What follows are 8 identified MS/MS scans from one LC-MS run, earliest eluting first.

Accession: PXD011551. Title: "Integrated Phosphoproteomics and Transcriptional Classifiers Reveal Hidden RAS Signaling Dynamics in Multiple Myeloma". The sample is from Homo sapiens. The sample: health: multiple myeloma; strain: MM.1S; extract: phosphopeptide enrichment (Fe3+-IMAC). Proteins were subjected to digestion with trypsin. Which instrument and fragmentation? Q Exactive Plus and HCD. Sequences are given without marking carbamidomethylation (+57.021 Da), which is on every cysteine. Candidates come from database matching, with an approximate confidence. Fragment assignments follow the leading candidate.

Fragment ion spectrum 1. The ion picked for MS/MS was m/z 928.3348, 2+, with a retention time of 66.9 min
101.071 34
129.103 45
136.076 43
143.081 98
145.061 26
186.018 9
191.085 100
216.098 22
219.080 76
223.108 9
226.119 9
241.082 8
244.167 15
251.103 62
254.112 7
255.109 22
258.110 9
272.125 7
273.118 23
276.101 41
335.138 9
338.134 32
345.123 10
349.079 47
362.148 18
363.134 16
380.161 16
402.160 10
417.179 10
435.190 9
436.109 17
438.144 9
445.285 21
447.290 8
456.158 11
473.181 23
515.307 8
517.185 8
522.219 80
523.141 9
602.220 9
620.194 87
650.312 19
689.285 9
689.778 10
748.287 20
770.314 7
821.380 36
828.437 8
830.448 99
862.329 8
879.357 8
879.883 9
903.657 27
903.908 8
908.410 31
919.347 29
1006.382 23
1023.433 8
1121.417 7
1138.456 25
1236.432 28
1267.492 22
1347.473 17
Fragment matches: y1 +S(+79.97) = 186.018; y2 +Y = 349.079; y3 +S = 436.109; y4 +S = 523.141; y5 +P = 620.194; y6 +K = 748.287; y7 +N = 862.329; y8 +G = 919.347; y9 +S = 1006.382; y10 +D = 1121.417; y11 +D = 1236.432; b2 +SM = 219.080; b3 +G = 276.101; b4 +S = 363.134; y2-98 = 251.103; y3-98 = 338.134; y5-98 = 522.219; y6-98 = 650.312; y8-98 = 821.380; y9-98 = 908.410; y10-98 = 1023.433; y11-98 = 1138.456; y12-98 = 1267.492; y12-18 = 1347.473; y15-98^2 = 770.314; b4-18 = 345.123; b5-18 = 473.181; b6-18 = 602.220; a2 = 191.085; a4 = 335.138; p-98^2 = 879.357; int. GS = 145.061; int. SQ = 216.098; int. PSS-18 = 254.112; int. GSQ-18 = 255.109; int. PSS = 272.125; int. GSQ = 273.118; int. GSQE = 402.160; immonium Q = 101.071; immonium Y = 136.076
Candidate sequences: {"SMGSQEDDSGNKPSSYS(+79.97)": 0.95}
Formula: C69H107N20O36PS | Precursor error: -3.5 ppm | Share of listed intensity explained: 70% | Backbone bonds with an ion: 14 of 16 | Order not fixed by the main ion series: S1-M2, Q5-E6

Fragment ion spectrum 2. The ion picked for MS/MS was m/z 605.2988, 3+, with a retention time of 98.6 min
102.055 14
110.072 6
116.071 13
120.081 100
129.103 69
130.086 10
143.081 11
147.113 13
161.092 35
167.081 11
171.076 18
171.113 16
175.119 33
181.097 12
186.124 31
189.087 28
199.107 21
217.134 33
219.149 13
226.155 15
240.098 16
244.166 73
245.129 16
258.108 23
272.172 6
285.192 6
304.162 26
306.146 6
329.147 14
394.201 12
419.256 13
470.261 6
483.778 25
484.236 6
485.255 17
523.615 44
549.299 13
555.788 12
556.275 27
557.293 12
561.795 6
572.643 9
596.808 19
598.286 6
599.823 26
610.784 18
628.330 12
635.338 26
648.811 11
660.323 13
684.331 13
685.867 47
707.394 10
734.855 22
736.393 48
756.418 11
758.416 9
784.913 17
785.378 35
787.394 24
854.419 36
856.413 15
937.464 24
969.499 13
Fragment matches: y1 +R = 175.119; y2 +E = 304.162; y6 = 787.394; y6^2 = 394.201; y9^2 +KIS(+79.97) = 598.286; y10^2 +T = 648.811; y11^2 +A = 684.331; y12^2 +T = 734.855; y13^2 +T = 785.378; y14^3 +P = 556.275; b2 +FP = 245.129; y7-98 = 856.413; y8-98 = 969.499; y8-98^2 = 485.255; y9-98^2 = 549.299; y10-98^2 = 599.823; y11-98^2 = 635.338; y12-98^2 = 685.867; y13-98^2 = 736.393; y14-98^2 = 784.913; a2 = 217.134; int. PT-28 = 171.113; int. PT-18 = 181.097; int. PT = 199.107; int. PK = 226.155; int. PKEE = 484.236; immonium E = 102.055; immonium F = 120.081
Candidate sequences: {"FPTTATKIS(+79.97)PKEEER": 0.99}
Formula: C76H125N20O29P | Precursor error: +4.8 ppm | Share of listed intensity explained: 49% | Backbone bonds with an ion: 9 of 14 | Order not fixed by the main ion series: K7-S9, P10-E13

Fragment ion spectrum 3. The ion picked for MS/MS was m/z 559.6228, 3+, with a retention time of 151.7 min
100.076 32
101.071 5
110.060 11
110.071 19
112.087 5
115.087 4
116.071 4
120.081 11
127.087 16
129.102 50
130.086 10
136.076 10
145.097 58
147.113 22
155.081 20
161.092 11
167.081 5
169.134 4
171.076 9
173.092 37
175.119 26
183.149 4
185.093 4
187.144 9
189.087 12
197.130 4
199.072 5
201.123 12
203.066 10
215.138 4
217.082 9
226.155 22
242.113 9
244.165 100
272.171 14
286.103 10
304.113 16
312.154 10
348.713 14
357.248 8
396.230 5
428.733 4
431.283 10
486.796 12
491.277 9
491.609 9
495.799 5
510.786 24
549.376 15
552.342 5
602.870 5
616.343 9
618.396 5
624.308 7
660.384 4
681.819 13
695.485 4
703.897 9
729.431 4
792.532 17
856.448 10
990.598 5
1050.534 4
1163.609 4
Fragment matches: y1 +K = 147.113; y2 +P = 244.165; y3 +I = 357.248; y6 +PKI = 695.485; y7 +P = 792.532; b2 +AT = 173.092; y1-18 = 129.102; y1-17 = 130.086; y2-18 = 226.155; y8-98^2 = 431.283; y9-98 = 990.598; y9-98^2 = 495.799; y10-98^2 = 552.342; y11-98^2 = 602.870; y12-98^2 = 660.384; y13-98^2 = 703.897; b2-18 = 155.081; b3-18 = 242.113; a2 = 145.097; int. TSD-18 = 286.103; int. TSD = 304.113; int. PPKII = 549.376
Candidate sequences: {"ATSDTLES(+79.97)PPKIIPK": 0.99}
Formula: C71H122N17O27P | Precursor error: +1.9 ppm | Share of listed intensity explained: 52% | Backbone bonds with an ion: 6 of 14 | Order not fixed by the main ion series: A1-T2, S3-S8, P10-I12

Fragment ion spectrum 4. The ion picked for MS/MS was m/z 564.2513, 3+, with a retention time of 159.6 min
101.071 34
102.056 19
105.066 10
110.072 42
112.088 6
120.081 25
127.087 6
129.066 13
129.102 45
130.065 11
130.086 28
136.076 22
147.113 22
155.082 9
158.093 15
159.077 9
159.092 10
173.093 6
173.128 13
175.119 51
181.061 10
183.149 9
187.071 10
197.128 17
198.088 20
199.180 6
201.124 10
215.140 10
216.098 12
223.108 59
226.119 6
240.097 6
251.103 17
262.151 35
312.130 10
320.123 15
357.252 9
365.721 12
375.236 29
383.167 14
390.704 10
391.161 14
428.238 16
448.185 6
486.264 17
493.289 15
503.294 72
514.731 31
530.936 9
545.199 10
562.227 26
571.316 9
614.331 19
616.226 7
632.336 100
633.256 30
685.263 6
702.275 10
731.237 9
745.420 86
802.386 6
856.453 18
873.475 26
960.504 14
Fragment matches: y1 +R = 175.119; y2 +S = 262.151; y3 +L = 375.236; y4 +Q = 503.294; y5 +E = 632.336; y6 +L = 745.420; y7 +Q = 873.475; y8 +S = 960.504; b2 +SY = 251.103; b7 = 731.237; y1-17 = 158.093; y4-17 = 486.264; y5-18 = 614.331; y7-17 = 856.453; y7-18^2 = 428.238; b3-98 = 320.123; b4-98 = 391.161; b5-98 = 448.185; b6-98 = 562.227; a2 = 223.108; int. AG = 129.066; int. AS = 159.077; int. LS-28 = 173.128; int. SQ-18 = 198.088; int. LS = 201.124; int. SQ = 216.098; immonium Q = 101.071; immonium E = 102.056; immonium R-17 = 112.088; immonium Y = 136.076
Candidate sequences: {"SYS(+79.97)AGNASQLEQLSR": 0.95, "S(+79.97)YSAGNASQLEQLSR": 0.05}
Formula: C66H108N21O29P | Precursor error: -2.3 ppm | Share of listed intensity explained: 63% | Backbone bonds with an ion: 9 of 14 | Order not fixed by the main ion series: S1-Y2, S3-A7

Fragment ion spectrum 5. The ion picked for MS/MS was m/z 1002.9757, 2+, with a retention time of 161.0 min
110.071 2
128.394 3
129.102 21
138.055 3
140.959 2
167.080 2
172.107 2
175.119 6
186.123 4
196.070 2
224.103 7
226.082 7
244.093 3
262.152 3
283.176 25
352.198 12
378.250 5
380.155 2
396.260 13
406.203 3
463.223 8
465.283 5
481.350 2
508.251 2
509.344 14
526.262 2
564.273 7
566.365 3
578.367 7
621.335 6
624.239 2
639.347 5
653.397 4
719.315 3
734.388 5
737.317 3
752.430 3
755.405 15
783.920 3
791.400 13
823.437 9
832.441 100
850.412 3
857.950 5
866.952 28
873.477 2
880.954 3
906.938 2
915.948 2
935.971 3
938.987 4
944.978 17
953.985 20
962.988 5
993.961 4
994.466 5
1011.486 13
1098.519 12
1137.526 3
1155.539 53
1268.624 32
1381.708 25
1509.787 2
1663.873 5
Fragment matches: y1 +R = 175.119; y2 +S = 262.152; y4 +GS = 406.203; y5 +G = 463.223; y6 +T = 564.273; y8 +GL = 734.388; y9 +G = 791.400; y11 +GY = 1011.486; y12 +S = 1098.519; y13 +G = 1155.539; y14 +L = 1268.624; y15 +L = 1381.708; y16 +K = 1509.787; y16^2 = 755.405; y17^2 +G = 783.920; y18 +P = 1663.873; y18^2 = 832.441; y19^2 +S(+79.97) = 915.948; b6 = 624.239; b7 +L = 737.317; b8 +L = 850.412; b10 +GS = 994.466; y13-18 = 1137.526; y18-18^2 = 823.437; y19-98^2 = 866.952; y19-18^2 = 906.938; b3-98 = 244.093; b6-98 = 526.262; b7-98 = 639.347; b7-18 = 719.315; b8-98 = 752.430; p-98^2 = 953.985; p-18^2 = 993.961; int. GK = 186.123; int. PGK = 283.176; int. PGKL = 396.260; int. PGKLL = 509.344; int. PGKLLG = 566.365
Candidate sequences: {"SSS(+79.97)PGKLLGSGYGGLTGGSSR": 0.98}
Formula: C80H134N25O33P | Precursor error: +2.7 ppm | Share of listed intensity explained: 77% | Backbone bonds with an ion: 16 of 20 | Order not fixed by the main ion series: G11-Y12, G14-L15, G18-S19

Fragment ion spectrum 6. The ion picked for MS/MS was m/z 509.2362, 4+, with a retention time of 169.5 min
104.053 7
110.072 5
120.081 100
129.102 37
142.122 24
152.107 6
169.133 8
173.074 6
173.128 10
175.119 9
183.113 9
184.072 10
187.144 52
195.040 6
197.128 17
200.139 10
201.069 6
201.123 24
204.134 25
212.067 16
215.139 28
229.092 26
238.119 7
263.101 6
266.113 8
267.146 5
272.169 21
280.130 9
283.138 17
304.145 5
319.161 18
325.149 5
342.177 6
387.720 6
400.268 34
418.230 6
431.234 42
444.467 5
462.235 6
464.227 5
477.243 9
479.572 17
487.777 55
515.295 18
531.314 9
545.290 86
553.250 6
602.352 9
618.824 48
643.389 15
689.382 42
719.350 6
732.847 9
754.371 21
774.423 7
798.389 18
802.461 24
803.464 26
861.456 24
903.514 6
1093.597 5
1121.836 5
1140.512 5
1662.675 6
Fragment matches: y1 +R = 175.119; y2 +P = 272.169; y3 +K = 400.268; y4 +D = 515.295; y5 +K = 643.389; y6 +M = 774.423; y6^2 = 387.720; y7 +S = 861.456; y7^2 = 431.234; y8^2 +L = 487.777; y9^2 +D = 545.290; y10^2 +F = 618.824; b2 +NN = 229.092; b3 +L = 342.177; y13-98^2 = 754.371; b2-17 = 212.067; b3-17 = 325.149; int. LS-28 = 173.128; int. LS-18 = 183.113; int. LS = 201.123; int. FD = 263.101; immonium M = 104.053; immonium F = 120.081
Candidate sequences: {"NNLSAS(+79.97)MFDLSMKDKPR": 0.90, "NNLS(+79.97)ASMFDLSMKDKPR": 0.10}
Formula: C82H137N24O30PS2 | Precursor error: +2.2 ppm | Share of listed intensity explained: 53% | Backbone bonds with an ion: 12 of 16 | Order not fixed by the main ion series: S4-M7

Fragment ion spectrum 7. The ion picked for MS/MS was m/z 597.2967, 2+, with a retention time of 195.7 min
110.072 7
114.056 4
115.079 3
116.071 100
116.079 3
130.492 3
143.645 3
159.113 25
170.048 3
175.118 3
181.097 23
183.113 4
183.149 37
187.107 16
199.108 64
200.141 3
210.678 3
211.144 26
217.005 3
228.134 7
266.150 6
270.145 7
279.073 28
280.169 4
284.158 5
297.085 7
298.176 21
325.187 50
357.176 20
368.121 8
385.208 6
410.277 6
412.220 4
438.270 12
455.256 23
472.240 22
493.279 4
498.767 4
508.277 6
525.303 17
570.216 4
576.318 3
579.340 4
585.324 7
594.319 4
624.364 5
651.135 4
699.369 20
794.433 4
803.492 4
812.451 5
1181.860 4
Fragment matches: y1 +P = 116.071; y2 +T(+79.97) = 297.085; y5 +SSV = 570.216; b2 +VS = 187.107; b3 +P = 284.158; b6 +LNL = 624.364; y2-98 = 199.108; y2-18 = 279.073; y3-98 = 298.176; y4-98 = 385.208; y5-98 = 472.240; y6-98 = 585.324; y7-98 = 699.369; y8-98 = 812.451; b3-18 = 266.150; b5-18 = 493.279; a2 = 159.113; int. PL-28 = 183.149; int. PL = 211.144; int. LN = 228.134; int. PLN = 325.187; int. SVT(+79.97) = 368.121; int. SPLN = 412.220; int. PLNL = 438.270; int. PLNLS = 525.303
Candidate sequences: {"VSPLNLSSVT(+79.97)P": 0.99}
Formula: C49H85N12O20P | Precursor error: +4.0 ppm | Share of listed intensity explained: 76% | Backbone bonds with an ion: 5 of 10 | Order not fixed by the main ion series: V1-S2, L4-L6, S7-V9

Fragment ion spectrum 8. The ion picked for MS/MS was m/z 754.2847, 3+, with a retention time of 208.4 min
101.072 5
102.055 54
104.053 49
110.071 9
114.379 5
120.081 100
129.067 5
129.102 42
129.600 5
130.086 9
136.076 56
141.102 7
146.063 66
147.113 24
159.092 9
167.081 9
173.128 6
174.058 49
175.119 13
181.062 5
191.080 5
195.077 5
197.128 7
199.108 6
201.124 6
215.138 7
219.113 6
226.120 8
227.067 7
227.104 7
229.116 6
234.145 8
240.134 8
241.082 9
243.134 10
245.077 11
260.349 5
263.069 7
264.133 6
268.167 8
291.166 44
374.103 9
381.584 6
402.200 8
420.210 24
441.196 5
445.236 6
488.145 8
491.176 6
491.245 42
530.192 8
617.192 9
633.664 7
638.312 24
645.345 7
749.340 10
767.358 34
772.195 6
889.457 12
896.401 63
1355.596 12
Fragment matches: y1 +K = 147.113; y2 +S = 234.145; y3 +G = 291.166; y4 +E = 420.210; y5 +A = 491.245; y6 +F = 638.312; y7 +E = 767.358; y8 +E = 896.401; b1 +(+42.01)-M = 174.058; y1-18 = 129.102; y1-17 = 130.086; y4-18 = 402.200; y7-18 = 749.340; a1 = 146.063; int. IE-28 = 215.138; int. FA = 219.113; int. ED-18 = 227.067; int. IE = 243.134; int. ED = 245.077; int. DM(+15.99) = 263.069; immonium E = 102.055; immonium M = 104.053; immonium F = 120.081; immonium Y = 136.076
Candidate sequences: {"(+42.01)-MEDM(+15.99)NEYS(+79.97)NIEEFAEGSK": 0.90, "(+42.01)-MEDM(+15.99)NEY(+79.97)SNIEEFAEGSK": 0.05}
Formula: C90H134N21O41PS2 | Precursor error: +4.3 ppm | Share of listed intensity explained: 74% | Backbone bonds with an ion: 9 of 17 | Order not fixed by the main ion series: E2-I10